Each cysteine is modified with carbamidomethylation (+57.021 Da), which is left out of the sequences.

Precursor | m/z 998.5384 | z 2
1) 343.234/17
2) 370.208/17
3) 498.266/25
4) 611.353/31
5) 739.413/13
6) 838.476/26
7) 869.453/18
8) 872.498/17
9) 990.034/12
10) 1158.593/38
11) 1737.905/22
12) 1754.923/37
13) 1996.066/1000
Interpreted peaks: 343.234 [y3]; 872.498 [y7]; 1158.593 [y10]; 1754.923 [y15]; 370.208 [b3]; 498.266 [b4]; 611.353 [b5]; 739.413 [b6]; 838.476 [b7]; 1737.905 [y15-NH3]; 869.453 [y15-NH3^2]; 1996.066 [precursor]
Proposed peptide: LQQQIQVGNDWTNKPVK
Estimated confidence: low, 50%
Close rivals: IQQQIQVGNDWTNKPVK - low, 50%
Measured neutral mass: 1995.062 Da

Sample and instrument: Sample organism: Chryseobacterium nematophagum. Conditions of this sample: material: culture supernatant (secreted proteins); genotype: wild type; time: overnight culture; extract: TCA precipitation. Proteins were subjected to digestion with trypsin. Instrument = timsTOF HT.